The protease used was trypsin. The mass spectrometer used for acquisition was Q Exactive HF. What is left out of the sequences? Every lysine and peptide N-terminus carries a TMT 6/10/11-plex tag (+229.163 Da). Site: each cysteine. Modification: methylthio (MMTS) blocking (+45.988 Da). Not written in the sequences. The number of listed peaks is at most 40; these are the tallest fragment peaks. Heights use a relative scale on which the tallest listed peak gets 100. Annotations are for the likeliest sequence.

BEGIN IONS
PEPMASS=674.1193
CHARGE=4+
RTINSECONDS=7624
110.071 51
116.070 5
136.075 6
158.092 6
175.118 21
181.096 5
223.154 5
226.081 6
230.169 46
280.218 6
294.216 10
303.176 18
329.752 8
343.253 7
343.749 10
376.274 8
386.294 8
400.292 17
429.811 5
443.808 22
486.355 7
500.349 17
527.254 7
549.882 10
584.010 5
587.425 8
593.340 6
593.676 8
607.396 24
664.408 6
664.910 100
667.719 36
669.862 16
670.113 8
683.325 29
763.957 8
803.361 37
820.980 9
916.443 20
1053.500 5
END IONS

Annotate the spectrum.
- 110.071: imm. H
- 158.092: y1-NH3
- 175.118: y1
- 230.169: cleaved tag
- 294.216: b1++
- 303.176: y2
- 343.749: b2++
- 400.292: b3++
- 443.808: b4++
- 500.349: b5++
- 527.254: y8++
- 549.882: b6++
- 587.425: b1
- 593.340: b12+++
- 593.676: b12+++ M+1
- 607.396: b7++
- 664.910: b8++
- 669.862: parent-NH3++++
- 670.113: parent-NH3++++ M+1
- 683.325: y11++
- 763.957: b10++
- 803.361: y6
- 820.980: b11++
- 916.443: y7
- 1053.500: y8

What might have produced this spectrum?
KVLSLVDDPTNHIENQEQR
Confidence in the match: 0.99